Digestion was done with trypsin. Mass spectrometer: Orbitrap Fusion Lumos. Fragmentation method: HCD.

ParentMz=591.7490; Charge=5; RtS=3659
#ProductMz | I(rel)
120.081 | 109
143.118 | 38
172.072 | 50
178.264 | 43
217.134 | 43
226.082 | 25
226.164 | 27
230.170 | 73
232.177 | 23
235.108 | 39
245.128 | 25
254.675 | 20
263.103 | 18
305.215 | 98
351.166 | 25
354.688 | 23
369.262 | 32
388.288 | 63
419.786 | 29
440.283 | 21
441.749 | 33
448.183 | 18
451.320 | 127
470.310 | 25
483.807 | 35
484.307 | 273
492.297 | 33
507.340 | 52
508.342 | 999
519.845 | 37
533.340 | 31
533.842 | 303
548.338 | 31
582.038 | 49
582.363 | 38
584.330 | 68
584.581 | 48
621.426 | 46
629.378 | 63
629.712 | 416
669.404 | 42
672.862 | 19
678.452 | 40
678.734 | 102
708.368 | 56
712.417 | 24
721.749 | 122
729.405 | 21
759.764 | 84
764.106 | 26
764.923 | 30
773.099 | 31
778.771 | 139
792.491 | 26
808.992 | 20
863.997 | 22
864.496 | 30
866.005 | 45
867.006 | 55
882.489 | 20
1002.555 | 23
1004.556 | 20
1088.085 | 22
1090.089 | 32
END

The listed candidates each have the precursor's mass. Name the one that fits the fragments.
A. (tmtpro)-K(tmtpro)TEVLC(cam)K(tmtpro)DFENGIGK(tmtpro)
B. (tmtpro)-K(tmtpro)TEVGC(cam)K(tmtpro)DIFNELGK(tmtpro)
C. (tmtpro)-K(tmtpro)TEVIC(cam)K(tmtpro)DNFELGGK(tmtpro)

A, (tmtpro)-K(tmtpro)TEVLC(cam)K(tmtpro)DFENGIGK(tmtpro). Matched ions (b and y): 16 for A, 11 for B and 11 for C.

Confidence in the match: 0.99
Peak identities:
mz,ion
120.081,immonium F
172.072,NG internal
226.164,y1²⁺
235.108,DF-CO internal
254.675,y2²⁺
263.103,DF internal
305.215,whole tag
369.262,b1²⁺
419.786,b2²⁺
448.183,FENG internal
451.320,y1
484.307,b3²⁺
508.342,y2
533.842,b4²⁺
548.338,K(tmtpro)D internal
621.426,y3
629.712,b8³⁺
678.452,y4
678.734,b9³⁺
708.368,C(cam)K(tmtpro)D internal
721.749,b10³⁺
759.764,b11³⁺
778.771,b12³⁺
792.491,y5